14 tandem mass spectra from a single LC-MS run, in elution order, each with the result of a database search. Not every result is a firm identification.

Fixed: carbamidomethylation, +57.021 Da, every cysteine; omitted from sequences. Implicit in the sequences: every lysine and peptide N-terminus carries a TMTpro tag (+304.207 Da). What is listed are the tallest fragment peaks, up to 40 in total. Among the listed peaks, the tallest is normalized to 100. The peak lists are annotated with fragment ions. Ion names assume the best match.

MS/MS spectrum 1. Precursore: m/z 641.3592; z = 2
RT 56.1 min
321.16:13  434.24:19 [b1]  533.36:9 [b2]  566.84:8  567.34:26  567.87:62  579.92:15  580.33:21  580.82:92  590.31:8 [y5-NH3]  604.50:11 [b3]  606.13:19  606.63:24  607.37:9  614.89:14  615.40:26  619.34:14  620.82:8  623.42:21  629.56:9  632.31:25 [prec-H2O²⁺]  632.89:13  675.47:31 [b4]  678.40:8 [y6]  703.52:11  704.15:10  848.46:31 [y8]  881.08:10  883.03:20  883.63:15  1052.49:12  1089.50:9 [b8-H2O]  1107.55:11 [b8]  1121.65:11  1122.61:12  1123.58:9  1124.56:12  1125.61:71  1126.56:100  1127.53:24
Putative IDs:
  EVAAPTSFR (prob. 99%)
Explained intensity: 19%

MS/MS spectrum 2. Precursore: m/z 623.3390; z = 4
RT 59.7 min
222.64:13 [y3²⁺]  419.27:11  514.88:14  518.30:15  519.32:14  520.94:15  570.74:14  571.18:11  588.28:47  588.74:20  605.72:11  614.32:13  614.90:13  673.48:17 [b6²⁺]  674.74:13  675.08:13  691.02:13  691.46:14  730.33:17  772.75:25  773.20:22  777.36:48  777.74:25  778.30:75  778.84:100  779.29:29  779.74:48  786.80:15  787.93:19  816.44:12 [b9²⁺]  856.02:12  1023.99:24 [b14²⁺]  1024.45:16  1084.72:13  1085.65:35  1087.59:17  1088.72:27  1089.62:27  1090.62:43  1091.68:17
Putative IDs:
  DKYGSWNTASGVGDLRR (prob. 90%)
Explained intensity: 7%

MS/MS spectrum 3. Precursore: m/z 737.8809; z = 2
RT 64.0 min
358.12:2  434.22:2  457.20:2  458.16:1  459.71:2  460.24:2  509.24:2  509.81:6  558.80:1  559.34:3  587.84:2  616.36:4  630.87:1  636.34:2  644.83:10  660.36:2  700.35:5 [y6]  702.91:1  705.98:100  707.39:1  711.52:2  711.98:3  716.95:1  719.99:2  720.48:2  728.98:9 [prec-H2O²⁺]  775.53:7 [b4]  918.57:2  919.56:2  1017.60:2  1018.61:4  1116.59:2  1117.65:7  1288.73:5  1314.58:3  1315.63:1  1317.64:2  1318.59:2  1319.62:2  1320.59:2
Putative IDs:
  ELLDM[+15.9949]YGGTR (prob. 90%)
Explained intensity: 9%

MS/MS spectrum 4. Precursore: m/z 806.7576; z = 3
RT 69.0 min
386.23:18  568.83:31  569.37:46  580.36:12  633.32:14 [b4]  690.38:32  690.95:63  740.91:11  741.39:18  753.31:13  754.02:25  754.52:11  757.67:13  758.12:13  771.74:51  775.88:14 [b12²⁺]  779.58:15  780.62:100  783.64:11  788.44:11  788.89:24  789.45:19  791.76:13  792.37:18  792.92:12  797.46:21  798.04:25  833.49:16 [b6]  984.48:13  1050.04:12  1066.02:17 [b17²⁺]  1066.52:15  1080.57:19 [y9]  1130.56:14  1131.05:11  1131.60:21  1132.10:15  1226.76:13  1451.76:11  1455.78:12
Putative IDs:
  GTAVSLYVQDPDHNTVELR (prob. 60%)

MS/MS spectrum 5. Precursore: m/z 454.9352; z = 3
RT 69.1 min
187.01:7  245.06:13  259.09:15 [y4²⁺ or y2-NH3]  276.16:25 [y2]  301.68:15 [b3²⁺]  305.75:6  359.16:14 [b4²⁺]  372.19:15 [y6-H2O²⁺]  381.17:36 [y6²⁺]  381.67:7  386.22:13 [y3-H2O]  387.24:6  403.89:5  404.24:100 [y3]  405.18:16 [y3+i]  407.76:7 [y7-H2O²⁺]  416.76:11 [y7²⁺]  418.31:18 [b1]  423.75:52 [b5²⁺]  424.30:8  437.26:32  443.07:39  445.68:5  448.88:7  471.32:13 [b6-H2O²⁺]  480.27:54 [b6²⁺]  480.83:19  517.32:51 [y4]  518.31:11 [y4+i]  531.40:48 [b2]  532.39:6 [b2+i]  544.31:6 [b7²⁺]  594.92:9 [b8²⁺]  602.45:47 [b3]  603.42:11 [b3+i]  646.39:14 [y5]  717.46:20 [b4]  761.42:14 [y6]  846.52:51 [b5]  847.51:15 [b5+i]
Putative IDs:
  LLADEIQTR (prob. 99%)
Explained intensity: 82%

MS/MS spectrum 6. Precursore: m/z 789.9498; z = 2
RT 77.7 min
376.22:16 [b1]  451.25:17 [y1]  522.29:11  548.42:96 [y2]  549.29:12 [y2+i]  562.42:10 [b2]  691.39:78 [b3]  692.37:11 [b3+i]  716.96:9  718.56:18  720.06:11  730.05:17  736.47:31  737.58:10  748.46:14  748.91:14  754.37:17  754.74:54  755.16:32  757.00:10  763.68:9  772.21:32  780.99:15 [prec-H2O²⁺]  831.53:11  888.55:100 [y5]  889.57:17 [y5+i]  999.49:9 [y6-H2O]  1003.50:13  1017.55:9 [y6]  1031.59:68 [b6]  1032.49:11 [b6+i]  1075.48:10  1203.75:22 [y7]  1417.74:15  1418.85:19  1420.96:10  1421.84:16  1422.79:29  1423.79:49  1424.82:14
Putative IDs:
  AWEPGWPK (prob. 95%)
Explained intensity: 51%

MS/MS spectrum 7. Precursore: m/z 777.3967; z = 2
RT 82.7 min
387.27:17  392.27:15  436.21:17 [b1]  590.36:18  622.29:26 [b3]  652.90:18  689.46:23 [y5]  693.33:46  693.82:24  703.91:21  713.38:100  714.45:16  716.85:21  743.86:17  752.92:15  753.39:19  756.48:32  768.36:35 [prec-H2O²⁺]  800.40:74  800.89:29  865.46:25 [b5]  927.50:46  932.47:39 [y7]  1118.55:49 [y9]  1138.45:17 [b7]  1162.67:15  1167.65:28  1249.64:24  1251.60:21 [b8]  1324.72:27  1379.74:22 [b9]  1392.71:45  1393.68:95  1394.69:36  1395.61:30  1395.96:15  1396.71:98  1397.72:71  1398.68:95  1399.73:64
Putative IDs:
  MGEGWSWIQR (prob. 90%)
Explained intensity: 19%

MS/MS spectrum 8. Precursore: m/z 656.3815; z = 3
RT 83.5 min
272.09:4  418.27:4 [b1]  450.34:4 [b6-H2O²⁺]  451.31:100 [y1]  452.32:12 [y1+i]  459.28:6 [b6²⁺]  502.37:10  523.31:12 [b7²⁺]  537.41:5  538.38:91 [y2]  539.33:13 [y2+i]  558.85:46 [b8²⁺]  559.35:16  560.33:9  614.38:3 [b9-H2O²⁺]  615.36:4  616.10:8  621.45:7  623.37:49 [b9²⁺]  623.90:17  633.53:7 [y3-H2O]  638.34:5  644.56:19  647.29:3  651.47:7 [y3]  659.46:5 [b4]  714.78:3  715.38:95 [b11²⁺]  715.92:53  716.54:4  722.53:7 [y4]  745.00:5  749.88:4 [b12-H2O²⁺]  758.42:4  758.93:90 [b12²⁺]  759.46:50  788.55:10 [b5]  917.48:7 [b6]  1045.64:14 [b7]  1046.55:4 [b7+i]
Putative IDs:
  LAAVEEQAEALSK (prob. 99%)
Explained intensity: 72%

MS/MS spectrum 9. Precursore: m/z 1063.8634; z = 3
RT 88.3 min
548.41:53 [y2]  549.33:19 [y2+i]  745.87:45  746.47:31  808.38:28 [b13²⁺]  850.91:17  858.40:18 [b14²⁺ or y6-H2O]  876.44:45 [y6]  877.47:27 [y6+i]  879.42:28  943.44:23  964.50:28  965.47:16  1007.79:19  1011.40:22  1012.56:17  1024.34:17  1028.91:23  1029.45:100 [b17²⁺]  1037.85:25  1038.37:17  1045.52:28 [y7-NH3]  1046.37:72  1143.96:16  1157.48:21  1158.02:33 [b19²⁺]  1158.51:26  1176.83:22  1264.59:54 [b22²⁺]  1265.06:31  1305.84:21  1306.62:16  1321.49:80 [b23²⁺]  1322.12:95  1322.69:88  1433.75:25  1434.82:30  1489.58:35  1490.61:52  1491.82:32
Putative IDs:
  HDVGEAVCEAGADVLNDAWGGVDPK (prob. 90%)
Explained intensity: 35%

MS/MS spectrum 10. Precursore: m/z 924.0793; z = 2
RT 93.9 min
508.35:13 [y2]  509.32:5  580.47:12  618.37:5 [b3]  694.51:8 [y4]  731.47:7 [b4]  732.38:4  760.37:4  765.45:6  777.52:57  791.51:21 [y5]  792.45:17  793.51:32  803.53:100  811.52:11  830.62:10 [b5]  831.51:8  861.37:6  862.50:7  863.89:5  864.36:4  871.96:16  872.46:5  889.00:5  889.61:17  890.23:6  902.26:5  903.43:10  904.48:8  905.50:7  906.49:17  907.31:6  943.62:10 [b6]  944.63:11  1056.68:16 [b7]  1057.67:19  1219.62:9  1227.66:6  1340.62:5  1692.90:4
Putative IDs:
  VDVLVILPADGK (prob. 90%)
Explained intensity: 17%

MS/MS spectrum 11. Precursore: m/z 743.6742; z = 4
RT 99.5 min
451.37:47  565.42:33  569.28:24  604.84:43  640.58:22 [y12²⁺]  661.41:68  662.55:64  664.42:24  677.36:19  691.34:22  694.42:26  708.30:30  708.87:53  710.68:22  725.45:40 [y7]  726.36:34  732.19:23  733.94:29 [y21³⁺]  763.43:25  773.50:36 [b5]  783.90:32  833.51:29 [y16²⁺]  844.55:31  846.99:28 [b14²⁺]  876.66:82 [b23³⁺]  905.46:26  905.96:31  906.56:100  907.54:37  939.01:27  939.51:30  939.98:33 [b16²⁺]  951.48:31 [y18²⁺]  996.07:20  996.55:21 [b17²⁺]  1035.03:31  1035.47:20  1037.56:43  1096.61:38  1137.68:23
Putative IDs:
  RGPTGTVPVHATTLADLVRPPADGLR (prob. 90%)
Explained intensity: 25%

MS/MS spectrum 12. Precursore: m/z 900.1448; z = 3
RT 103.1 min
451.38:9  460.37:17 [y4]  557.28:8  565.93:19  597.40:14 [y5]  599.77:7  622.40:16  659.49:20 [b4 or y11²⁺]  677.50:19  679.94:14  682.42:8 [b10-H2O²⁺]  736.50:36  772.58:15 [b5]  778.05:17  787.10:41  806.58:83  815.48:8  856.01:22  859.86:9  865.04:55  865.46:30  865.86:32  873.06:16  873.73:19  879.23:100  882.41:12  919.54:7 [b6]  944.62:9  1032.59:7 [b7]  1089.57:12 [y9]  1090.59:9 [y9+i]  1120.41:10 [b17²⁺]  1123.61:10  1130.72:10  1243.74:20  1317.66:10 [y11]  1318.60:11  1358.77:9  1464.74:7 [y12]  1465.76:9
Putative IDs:
  APSVIM[+15.9949]LTTFDLDDYVHTALR (prob. 90%)
Explained intensity: 17%

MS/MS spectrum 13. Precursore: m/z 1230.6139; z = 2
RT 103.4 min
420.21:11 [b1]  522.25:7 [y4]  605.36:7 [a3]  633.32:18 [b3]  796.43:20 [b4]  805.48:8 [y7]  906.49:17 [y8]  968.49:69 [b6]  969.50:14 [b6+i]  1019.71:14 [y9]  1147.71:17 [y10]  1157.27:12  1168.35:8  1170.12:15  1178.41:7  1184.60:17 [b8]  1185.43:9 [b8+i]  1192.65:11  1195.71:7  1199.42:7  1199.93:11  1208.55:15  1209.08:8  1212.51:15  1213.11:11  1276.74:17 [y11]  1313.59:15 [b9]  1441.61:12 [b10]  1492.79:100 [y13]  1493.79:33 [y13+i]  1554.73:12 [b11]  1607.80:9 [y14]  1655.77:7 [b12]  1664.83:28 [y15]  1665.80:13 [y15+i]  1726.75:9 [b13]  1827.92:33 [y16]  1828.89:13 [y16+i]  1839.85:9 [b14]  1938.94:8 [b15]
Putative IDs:
  DNVYGDSEEQLTALVEAFR (prob. 99%)
Explained intensity: 81%

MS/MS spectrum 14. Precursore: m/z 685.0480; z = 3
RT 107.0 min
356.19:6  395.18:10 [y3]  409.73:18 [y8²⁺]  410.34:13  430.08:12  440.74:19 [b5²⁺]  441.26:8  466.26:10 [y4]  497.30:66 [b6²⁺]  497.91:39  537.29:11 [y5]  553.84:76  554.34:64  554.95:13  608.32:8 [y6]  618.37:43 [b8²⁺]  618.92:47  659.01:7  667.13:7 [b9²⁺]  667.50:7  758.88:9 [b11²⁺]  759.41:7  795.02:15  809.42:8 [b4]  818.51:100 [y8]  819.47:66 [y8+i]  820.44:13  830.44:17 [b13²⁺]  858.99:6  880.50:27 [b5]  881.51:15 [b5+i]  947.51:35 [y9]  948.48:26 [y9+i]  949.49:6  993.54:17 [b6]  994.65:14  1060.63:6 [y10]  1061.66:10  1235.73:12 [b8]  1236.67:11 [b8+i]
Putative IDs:
  EDFIALLEPIAAAGYR (prob. 99%)
Explained intensity: 60%

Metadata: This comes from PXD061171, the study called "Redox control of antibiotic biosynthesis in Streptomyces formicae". Organism: Streptomyces formicae. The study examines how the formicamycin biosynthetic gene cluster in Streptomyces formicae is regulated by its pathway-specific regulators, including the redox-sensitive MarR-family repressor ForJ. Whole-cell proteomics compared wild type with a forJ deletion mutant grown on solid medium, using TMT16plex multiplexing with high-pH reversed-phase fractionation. Recorded for this sample: material: whole-cell biomass; medium: SFM agar; time: 5 days growth. Digestion: trypsin. Acquisition: CID on Orbitrap Eclipse. Fragment masses are of low resolution, good to about 0.5 m/z.